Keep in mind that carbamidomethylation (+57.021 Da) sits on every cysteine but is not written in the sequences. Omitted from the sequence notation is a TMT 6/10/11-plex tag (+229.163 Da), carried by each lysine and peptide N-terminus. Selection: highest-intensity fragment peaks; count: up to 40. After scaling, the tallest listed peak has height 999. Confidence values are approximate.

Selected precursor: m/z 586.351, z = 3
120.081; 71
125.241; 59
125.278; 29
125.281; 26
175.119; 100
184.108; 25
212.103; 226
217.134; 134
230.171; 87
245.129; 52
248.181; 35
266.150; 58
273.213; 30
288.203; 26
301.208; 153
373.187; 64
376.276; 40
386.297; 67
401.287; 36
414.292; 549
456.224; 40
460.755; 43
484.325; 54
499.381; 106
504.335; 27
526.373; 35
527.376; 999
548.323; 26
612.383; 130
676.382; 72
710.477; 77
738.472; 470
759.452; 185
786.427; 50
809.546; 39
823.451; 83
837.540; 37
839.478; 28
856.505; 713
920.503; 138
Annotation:
immonium F 120.081
y1+ 175.119
internal-PN-CO 184.108
internal-PN 212.103
internal-PF-CO 217.134
cleaved tag 230.171
internal-PF 245.129
y4-NH3++ 266.150
a1+ 273.213
y2+ 288.203
b1+ 301.208
internal-PFQ 373.187
a2+ 386.297
y3+ 401.287
b2+ 414.292
y7++ 460.755
y4-CH4SO+ 484.325
a3+ 499.381
b3+ 527.376
y4+ 548.323
y5-CH4SO+ 612.383
y5+ 676.382
a5+ 710.477
b5+ 738.472
y6-CH4SO+ 759.452
a6+ 809.546
y6+ 823.451
b6+ 837.540
y7-CH4SO+ 856.505
y7+ 920.503
ID: ALIPNVPFQM(ox)LLR (confidence 0.99)
PTMs: oxidation on M10
Residues the ladder does not order: P4-N5

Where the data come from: Sampled organism(s): Gadus morhua. The proteins were cleaved with trypsin. Fragmentation by HCD; spectra measured on Q Exactive.